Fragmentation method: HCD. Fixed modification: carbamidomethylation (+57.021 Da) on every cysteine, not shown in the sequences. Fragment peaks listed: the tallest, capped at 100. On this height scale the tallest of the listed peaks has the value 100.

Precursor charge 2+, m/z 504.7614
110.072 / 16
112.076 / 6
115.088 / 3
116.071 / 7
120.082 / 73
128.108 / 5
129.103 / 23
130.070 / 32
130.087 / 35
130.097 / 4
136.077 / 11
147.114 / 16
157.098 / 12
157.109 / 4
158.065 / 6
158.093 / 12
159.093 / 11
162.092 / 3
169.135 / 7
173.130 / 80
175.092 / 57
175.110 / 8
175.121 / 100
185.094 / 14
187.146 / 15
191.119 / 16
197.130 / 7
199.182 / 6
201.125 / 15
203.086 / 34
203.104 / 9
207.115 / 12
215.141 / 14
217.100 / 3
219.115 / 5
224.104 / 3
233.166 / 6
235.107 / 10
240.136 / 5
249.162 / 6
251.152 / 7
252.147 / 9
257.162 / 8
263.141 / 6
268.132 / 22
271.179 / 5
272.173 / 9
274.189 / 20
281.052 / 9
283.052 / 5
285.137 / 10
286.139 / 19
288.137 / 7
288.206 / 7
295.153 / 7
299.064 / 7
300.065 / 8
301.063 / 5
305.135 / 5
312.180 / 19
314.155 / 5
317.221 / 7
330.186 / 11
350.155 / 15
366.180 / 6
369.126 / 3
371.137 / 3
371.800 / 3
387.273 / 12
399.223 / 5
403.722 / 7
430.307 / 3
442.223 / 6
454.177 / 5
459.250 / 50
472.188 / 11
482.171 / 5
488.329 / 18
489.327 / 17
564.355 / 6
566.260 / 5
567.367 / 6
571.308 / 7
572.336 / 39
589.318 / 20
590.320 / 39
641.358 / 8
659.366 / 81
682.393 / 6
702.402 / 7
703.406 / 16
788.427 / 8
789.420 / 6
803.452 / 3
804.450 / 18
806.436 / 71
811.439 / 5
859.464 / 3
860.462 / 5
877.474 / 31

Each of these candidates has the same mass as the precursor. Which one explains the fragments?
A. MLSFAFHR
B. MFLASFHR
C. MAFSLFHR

C

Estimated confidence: secure, 99%
Peaks accounted for: immonium H (110.07), immonium F (120.08), y1-H2O+ (157.11), y1-NH3+ (158.09), internal-SL-CO (173.13), a2+ (175.09), y1+ (175.12), internal-AF-CO (191.12), internal-SL (201.13), b2+ (203.09), internal-FS-CO (207.12), internal-FS-H2O (217.10), internal-AF (219.12), internal-FS (235.11), internal-FH (285.14), y2-NH3+ (295.15), y2+ (312.18), y5++ (330.19), b3+ (350.16), y6++ (403.72), y3-NH3+ (442.22), y3+ (459.25), y4+ (572.34), y5-H2O+ (641.36), y5+ (659.37), y6-H2O+ (788.43), y6+ (806.44), y7-H2O+ (859.46), y7+ (877.47)